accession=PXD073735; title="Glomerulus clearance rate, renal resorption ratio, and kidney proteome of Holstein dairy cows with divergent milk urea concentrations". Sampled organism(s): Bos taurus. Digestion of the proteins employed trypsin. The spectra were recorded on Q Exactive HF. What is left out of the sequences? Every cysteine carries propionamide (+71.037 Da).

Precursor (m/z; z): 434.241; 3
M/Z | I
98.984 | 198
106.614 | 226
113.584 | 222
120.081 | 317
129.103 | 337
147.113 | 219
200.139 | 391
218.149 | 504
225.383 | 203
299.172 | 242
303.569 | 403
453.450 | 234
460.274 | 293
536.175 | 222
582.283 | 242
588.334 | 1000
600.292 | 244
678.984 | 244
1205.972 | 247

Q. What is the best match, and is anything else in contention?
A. NLATEALGALEAK
How sure: very high, 99%

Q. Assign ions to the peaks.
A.
147.113 → y1 +K
218.149 → y2 +A
460.274 → y4 +LE
588.334 → y6 +GA
299.172 → b3 +NLA
600.292 → b6 +TEA
129.103 → y1-H2O
582.283 → b6-H2O
200.139 → a2

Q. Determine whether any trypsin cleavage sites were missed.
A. Zero missed sites.

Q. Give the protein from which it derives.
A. Receptor expression-enhancing protein 6 (REEP6, Q32LG5), residues 16 to 28 (shared; other genes: 1).